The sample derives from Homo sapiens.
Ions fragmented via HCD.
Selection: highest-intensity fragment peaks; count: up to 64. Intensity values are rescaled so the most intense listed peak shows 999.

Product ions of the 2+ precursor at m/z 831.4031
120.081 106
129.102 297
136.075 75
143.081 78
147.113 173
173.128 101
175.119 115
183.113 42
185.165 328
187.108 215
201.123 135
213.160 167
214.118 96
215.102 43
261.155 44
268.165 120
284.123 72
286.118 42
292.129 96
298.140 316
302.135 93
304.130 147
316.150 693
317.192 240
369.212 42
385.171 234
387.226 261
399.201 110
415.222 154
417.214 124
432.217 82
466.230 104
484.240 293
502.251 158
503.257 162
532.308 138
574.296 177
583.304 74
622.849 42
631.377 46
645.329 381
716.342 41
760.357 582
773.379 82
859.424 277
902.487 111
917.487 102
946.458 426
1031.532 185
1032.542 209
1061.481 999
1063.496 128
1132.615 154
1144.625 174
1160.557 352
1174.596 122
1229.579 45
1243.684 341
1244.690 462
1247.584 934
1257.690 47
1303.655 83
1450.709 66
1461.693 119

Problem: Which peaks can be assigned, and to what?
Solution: 175.119 [y1], 317.192 [y3], 432.217 [y4], 503.257 [y5], 574.296 [y6], 645.329 [y7], 760.357 [y8], 859.424 [y9], 946.458 [y10], 1061.481 [y11], 1160.557 [y12], 1247.584 [y13], 1461.693 [y15], 201.123 [b2], 316.150 [b3], 415.222 [b4], 502.251 [b5], 716.342 [b7], 1229.579 [y13-18], 183.113 [b2-18], 298.140 [b3-18], 484.240 [b5-18], 583.304 [b6-18], 173.128 [a2], 387.226 [a4], 143.081 [int AA], 187.108 [int VS], 214.118 [int AAA], 215.102 [int DV], 284.123 [int DVS-18], 302.135 [int DVS]

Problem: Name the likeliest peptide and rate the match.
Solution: VTDVSVDSVDAAADAAR (0.99)

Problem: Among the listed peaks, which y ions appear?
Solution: y1, y3, y4, y5, y6, y7, y8, y9, y10, y11, y12, y13 and y15.

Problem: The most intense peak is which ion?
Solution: m/z 1061.481 represents y11, namely the last 11 residues (DSVDAAADAAR), charge 1+.